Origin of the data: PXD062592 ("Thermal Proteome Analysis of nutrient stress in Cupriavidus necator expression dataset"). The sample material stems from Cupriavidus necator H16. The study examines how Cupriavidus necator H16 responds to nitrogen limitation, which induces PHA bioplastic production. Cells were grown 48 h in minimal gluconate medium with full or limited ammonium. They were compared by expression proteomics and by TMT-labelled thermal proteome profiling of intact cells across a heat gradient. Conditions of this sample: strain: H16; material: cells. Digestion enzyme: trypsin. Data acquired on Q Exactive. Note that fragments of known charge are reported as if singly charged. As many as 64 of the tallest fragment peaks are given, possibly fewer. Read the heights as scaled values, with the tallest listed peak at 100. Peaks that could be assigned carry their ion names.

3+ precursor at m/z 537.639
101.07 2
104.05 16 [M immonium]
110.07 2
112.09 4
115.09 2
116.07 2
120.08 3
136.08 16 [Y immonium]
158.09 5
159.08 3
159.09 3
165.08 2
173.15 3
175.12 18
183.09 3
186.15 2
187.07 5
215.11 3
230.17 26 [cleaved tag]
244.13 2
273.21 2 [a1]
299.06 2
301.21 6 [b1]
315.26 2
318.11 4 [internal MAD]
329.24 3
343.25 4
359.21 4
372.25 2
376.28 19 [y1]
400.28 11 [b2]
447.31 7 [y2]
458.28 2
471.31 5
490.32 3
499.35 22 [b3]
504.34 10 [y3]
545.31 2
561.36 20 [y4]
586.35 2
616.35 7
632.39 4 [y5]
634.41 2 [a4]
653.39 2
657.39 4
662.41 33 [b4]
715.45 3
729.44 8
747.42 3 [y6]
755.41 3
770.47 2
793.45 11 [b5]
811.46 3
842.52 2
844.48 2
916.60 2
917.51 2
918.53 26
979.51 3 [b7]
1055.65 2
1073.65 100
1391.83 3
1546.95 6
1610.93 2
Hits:
1. [TMT6plex]-AVVYMADAGGAK[TMT6plex]	0.99
Explained intensity: 44%
Cleavages seen: 11 of 11
Protein: Cytochrome c5 family protein (H16_A3614, Q0K5Q0)
Order taken from the database: none